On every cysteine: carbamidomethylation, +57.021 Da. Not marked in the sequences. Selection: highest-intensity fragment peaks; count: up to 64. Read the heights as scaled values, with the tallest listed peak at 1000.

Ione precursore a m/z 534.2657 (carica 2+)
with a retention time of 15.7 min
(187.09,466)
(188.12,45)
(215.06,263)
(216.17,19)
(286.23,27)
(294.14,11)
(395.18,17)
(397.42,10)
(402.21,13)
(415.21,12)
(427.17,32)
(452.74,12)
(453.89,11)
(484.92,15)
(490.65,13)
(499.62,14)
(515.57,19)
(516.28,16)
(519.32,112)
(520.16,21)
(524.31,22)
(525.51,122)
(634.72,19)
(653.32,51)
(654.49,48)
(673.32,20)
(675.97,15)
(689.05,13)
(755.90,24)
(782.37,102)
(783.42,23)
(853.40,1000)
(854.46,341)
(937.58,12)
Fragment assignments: y2 (294.14), y4 (524.31), y5 (653.32), y6 (782.37), y7 (853.40), y7^2 (427.17), b2 (215.06), b3 (286.23), b4 (415.21), b6 (673.32), a2 (187.09), precursor-H2O^2 (525.51), y6 iso1 (783.42), y7 iso1 (854.46)
Sequences that fit:
1. TIAEEETFK 0.99
Modified residues: none
Elemental formula: C47H74N10O18
Calculated monoisotopic mass: 1066.5183 Da
Share of listed intensity explained: 84%
Backbone bonds with an ion: 6 of 8
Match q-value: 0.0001
Protein: LysM domain-containing protein (Tb05.45E22.300, Q57Z45)
Organism: Trypanosoma brucei
Precursor neutral mass: 1066.517 Da
Order not fixed by the main ion series: T1-I2, F8-K9

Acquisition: organism=Trypanosoma brucei brucei TREU927. Recorded for this sample: strain: TREU927; material: affinity-purified mitoribosomal small subunit assembly intermediate. Proteolysis: trypsin. MS/MS acquired on LTQ Orbitrap Elite. Fragment m/z values are accurate only to about 0.5.